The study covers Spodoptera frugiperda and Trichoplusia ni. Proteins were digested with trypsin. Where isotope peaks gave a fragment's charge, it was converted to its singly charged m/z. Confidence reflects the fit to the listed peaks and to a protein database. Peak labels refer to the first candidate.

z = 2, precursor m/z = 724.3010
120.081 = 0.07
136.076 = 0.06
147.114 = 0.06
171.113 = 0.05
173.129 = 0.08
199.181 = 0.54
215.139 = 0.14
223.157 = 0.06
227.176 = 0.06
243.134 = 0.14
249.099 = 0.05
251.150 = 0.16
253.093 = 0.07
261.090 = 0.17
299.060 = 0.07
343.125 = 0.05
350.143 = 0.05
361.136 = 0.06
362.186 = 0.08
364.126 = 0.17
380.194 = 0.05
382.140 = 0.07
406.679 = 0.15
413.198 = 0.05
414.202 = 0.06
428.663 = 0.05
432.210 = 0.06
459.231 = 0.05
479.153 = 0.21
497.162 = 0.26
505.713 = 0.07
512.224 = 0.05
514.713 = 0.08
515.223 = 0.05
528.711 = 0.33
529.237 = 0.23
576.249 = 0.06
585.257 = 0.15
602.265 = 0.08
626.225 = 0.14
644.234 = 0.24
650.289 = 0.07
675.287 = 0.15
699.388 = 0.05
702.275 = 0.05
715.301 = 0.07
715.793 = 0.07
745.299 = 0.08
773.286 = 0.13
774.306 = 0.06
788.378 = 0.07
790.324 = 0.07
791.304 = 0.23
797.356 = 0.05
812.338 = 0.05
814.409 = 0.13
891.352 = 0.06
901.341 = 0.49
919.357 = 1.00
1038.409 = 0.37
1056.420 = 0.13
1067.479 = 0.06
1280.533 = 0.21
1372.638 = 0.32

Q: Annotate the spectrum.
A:
120.08,imm. F
215.14,int LE-CO
223.16,int HL-CO
243.13,int LE
251.15,int HL
253.09,int DH
261.09,y2-H2O
364.13,b3-H2O
380.19,int HLE
382.14,b3
479.15,b4-H2O
497.16,b4
528.71,b8^2+
529.24,y4
576.25,b9-H2O^2+
585.26,b9^2+
602.27,y9^2+
626.23,b5-H2O
644.23,b5
715.30,precursor-H2O^2+
715.79,precursor-NH3^2+
773.29,b6-H2O
791.30,b6
901.34,b7-H2O
919.36,b7
1038.41,b8-H2O
1056.42,b8
1280.53,b10-H2O

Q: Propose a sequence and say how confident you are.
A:
#1 EDHDFFQHLEM (confidence 99%)

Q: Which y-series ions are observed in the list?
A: y4 and y9.

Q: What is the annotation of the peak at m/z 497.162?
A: The ion observed at m/z 497.162 is b4. It represents the first 4 residues (EDHD), charge 1+.